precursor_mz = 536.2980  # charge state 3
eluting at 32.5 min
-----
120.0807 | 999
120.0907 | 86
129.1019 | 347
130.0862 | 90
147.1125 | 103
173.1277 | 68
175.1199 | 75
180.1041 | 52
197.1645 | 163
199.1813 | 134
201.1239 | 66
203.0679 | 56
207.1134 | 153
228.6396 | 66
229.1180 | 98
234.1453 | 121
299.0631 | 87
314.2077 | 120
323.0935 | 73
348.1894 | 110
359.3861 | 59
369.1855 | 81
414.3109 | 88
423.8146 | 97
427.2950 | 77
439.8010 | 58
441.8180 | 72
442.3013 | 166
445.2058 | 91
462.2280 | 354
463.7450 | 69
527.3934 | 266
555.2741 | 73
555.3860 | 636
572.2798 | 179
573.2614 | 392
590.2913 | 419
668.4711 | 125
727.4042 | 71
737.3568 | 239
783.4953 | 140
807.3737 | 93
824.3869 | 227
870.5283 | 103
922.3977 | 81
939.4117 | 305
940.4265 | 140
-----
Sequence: KLSLLIDSFQNNSK 99%
Precursor error: -0.3 ppm; Protein's organism: Homo sapiens; Measured neutral mass: 1605.872 Da; Order not fixed by the main ion series: K1-L4
Peak labels: 120.0807: imm. F, 555.3860: b5+, 590.2913: y5+, 573.2614: y5-NH3+, 462.2280: y4+, 129.1019: y1-H2O+, 939.4117: y8+, 527.3934: a5+, 737.3568: y6+, 824.3869: y7+, 572.2798: y5-H2O+, 442.3013: b4+, 783.4953: b7+, 668.4711: b6+, 234.1453: y2+, 314.2077: internal LSL, 348.1894: y3+, 147.1125: y1+, 870.5283: b8+, 229.1180: internal ID, 807.3737: y7-NH3+, 445.2058: y4-NH3+, 130.0862: y1-NH3+, 922.3977: y8-NH3+, 369.1855: y6++, 173.1277: internal LS-CO, 201.1239: internal LS, 203.0679: internal DS

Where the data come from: Organism of origin: Homo sapiens. Sample details: strain: A431; treatment: BH3-mimetic cocktail (ABT-737 plus S63845); dose: 2.5 µM ABT-737, 0.5 µM S63845. Proteolysis was carried out with trypsin. Setup: Orbitrap Eclipse, HCD.